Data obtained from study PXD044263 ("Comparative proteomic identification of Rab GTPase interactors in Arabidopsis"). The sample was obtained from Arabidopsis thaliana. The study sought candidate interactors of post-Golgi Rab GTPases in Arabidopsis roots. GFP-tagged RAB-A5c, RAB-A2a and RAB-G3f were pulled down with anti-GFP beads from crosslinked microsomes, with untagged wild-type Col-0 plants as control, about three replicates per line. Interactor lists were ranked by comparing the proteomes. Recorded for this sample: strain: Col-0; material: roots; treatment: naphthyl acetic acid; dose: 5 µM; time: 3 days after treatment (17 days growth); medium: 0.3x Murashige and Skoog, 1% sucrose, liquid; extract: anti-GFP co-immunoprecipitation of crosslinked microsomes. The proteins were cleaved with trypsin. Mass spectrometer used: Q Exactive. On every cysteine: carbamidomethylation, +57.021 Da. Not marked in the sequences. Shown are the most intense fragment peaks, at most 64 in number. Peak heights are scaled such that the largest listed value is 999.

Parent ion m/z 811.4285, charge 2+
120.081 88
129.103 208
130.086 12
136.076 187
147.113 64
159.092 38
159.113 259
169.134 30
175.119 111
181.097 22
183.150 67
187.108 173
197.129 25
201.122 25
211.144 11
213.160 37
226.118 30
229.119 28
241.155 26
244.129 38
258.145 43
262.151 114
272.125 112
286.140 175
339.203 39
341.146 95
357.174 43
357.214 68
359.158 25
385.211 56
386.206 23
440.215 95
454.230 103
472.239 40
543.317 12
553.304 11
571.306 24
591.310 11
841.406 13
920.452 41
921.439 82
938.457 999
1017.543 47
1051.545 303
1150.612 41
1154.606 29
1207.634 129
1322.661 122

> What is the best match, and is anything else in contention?
SVIDGVIPSYSLESR
Conf.: firm, 99%

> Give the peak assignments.
938.457 (y8) | 1051.545 (y9) | 159.113 (a2) | 136.076 (immonium Y) | 286.140 (int IDG) | 187.108 (b2) | 1207.634 (y11) | 1322.661 (y12) | 262.151 (y2) | 272.125 (int DGV) | 175.119 (y1) | 454.230 (b5-H2O) | 921.439 (y8-NH3) | 183.150 (int IP-CO) | 385.211 (int VIDG) | 920.452 (y8-H2O) | 1150.612 (y10) | 472.239 (b5) | 213.160 (int VI) | 229.119 (int ID) | 201.122 (int SL) | 571.306 (b6) | 841.406 (y7) | 543.317 (a6) | 211.144 (int IP) | 553.304 (b6-H2O) | 591.310 (y5)

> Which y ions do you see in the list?
y1, y2, y5, y7, y8, y9, y10, y11 and y12.

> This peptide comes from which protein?
3-hydroxy-3-methylglutaryl-coenzyme A reductase 1 (HMG1, P14891), residues 178 to 192 (not unique: other genes encoding it, 1).

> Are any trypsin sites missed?
No, none.

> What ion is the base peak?
m/z: 938.457 | Ion: y8 | Description: the last 8 residues (PSYSLESR), charge 1+